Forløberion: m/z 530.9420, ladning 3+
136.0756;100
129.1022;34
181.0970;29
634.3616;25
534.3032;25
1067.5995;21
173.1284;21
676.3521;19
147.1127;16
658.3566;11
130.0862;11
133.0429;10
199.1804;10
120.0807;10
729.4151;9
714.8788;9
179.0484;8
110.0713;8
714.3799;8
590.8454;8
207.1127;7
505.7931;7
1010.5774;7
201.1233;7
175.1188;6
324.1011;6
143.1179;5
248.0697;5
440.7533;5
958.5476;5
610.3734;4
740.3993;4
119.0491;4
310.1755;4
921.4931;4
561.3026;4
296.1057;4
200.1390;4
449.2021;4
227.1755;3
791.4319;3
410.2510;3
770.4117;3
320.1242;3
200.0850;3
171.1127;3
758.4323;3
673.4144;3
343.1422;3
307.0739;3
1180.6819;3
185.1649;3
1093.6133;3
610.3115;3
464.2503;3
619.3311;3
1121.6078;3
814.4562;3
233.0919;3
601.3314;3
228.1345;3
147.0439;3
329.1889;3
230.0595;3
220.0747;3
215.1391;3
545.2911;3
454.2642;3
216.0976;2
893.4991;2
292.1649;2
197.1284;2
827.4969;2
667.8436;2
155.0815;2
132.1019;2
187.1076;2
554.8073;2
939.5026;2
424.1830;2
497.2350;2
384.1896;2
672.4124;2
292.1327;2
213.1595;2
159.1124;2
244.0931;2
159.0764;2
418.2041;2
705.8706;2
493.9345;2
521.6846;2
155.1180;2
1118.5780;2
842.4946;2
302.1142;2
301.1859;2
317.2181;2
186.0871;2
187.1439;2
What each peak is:
- 147.1127: y1
- 310.1755: y2
- 464.2503: y4
- 561.3026: y5
- 658.3566: y6
- 814.4562: y7
- 1010.5774: y9
- 505.7931: y9 2+
- 1067.5995: y10
- 534.3032: y10 2+
- 1180.6819: y11
- 590.8454: y11 2+
- 634.3616: y12 2+
- 714.3799: y13 2+
- 324.1011: b2
- 129.1022: y1-H2O
- 130.0862: y1-NH3
- 292.1649: y2-H2O
- 296.1057: a2
- 143.1179: int(IG-CO)
- 155.0815: int(GP)
- 171.1127: int(IG)
- 173.1284: int(SI-CO)
- 197.1284: int(PV)
- 201.1233: int(SI)
- 220.0747: int(C[+57.0215]S-CO)
- 230.0595: int(C[+57.0215]S-H2O)
- 248.0697: int(C[+57.0215]S)
- 410.2510: int(GPVR)
- 133.0429: C(cam) immonium
- 136.0756: Y immonium
- 714.8788: y13 2+ 13C
Sequence: YC[+57.0215]SIGPVRPPPGYK (0.99)
Modifications: carbamidomethylation on C2; Formula: C73H111N19O19S; Monoisotopic mass: 1589.8024 Da; Precursor mass error: +1.1 ppm; Explained intensity: 58%; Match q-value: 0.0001; Protein: Phospholipid-transporting ATPase (ATP8A2, F1N7C2); Protein positions: 10-23; Observed mass: 1589.804 Da

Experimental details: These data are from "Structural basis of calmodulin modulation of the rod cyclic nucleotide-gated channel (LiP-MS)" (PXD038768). This sample is of Bos taurus origin. Experimental condition: material: rod outer segment membranes. Proteolytic enzyme: trypsin. Note that the data were acquired on Orbitrap Exploris 480 with HCD fragmentation.